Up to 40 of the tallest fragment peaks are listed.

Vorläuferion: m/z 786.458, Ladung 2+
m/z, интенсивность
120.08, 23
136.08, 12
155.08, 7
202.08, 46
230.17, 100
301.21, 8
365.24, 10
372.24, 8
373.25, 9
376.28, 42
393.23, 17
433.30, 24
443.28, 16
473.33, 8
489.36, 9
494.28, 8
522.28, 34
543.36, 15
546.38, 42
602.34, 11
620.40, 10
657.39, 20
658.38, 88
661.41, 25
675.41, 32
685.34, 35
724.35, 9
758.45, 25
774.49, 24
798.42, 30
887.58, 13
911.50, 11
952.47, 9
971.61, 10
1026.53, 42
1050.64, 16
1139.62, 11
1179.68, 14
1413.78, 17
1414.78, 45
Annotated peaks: immonium Y = 136.08, tag ion = 230.17, a(1) = 365.24, y(1) = 376.28, b(1) = 393.23, y(2) = 433.30, a(2) = 494.28, b(2) = 522.28, y(3) = 546.38, y(4) = 661.41, b(3) = 685.34, y(5) = 774.49, b(4) = 798.42, y(6) = 887.58, b(5) = 911.50, b(6) = 1026.53, y(7) = 1050.64, b(7) = 1139.62, y(8) = 1179.68
Sequence: (tmt)-YEYIIDLGK(tmt) (confidence 99%)
Mods: a TMT 6/10/11-plex tag on the N-terminus and a TMT 6/10/11-plex tag on K9; Formula: C69[13C]8H120N12[15N]2O20; Monoisotopic mass: 1570.9012 Da; Share of listed intensity explained: 55%; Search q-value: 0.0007; Precursor neutral mass: 1570.901 Da; Order not fixed by the main ion series: none

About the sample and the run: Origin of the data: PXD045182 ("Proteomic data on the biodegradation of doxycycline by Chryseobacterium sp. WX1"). The material is from Chryseobacterium sp. P567. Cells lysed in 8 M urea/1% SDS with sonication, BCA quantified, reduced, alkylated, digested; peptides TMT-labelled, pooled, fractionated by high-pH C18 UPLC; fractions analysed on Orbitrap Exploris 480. The sample: strain: WX1; material: cells; time: 24 h; medium: doxycycline degradation medium. Protein cleavage by trypsin. These are HCD spectra acquired on Orbitrap Exploris 480.